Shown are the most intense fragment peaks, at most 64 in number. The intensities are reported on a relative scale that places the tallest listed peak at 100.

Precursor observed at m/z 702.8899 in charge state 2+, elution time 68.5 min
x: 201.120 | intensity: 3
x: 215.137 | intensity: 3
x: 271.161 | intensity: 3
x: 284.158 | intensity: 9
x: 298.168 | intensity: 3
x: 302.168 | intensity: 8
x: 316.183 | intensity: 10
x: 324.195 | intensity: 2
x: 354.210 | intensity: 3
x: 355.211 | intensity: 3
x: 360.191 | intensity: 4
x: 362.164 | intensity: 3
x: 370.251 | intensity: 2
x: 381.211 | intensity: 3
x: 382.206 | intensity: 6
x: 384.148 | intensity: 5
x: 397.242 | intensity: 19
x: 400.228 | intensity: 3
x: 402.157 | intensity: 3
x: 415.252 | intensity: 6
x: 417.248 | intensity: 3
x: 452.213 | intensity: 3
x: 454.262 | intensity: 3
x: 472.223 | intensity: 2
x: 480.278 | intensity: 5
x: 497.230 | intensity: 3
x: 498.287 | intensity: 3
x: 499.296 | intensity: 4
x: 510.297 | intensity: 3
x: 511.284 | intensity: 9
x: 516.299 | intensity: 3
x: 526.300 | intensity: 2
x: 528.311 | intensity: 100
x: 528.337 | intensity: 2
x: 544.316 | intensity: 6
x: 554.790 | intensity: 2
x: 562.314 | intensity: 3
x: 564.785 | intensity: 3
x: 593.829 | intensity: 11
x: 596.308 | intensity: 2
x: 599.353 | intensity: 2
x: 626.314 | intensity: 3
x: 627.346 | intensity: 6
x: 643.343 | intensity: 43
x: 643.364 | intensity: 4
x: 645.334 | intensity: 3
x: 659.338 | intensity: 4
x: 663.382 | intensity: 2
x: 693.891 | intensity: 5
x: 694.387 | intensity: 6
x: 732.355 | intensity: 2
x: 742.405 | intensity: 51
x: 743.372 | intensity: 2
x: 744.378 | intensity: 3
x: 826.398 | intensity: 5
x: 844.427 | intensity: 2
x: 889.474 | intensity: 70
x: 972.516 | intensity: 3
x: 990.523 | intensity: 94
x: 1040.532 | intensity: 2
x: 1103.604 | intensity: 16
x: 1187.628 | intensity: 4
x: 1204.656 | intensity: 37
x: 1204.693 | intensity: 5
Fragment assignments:
ion	m/z
y5	528.311
y6 +D	643.343
y7 +V	742.405
y8 +F	889.474
y9 +T	990.523
y10 +L	1103.604
y11 +T	1204.656
b2 +TV	201.120
b3 +T	302.168
b4 +L	415.252
b5 +T	516.299
y5-NH3	511.284
y6-NH3	626.314
y9-H2O	972.516
y11-NH3	1187.628
y11-H2O²⁺	593.829
y12-H2O²⁺	643.364
b3-H2O	284.158
b4-H2O	397.242
b5-H2O	498.287
precursor-H2O²⁺	693.891
int TL	215.137
int TLT	316.183
int PNGI	382.206
int DPNG	384.148
precursor-H2O²⁺ 13C	694.387
Ranking:
1. TVTLTFVDPNGIK: 99%
Modified residues: none
Chemical formula: C64H105N15O20
Precursor mass error: -0.6 ppm
Share of listed intensity explained: 82%
Cleavages seen: 7 of 12
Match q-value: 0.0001
Precursor neutral mass: 1403.765 Da
Stretches of unproven order: T1-V2, P9-K13

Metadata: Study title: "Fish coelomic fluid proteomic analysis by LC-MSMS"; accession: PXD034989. Protein cleavage by trypsin. Measured on timsTOF Pro.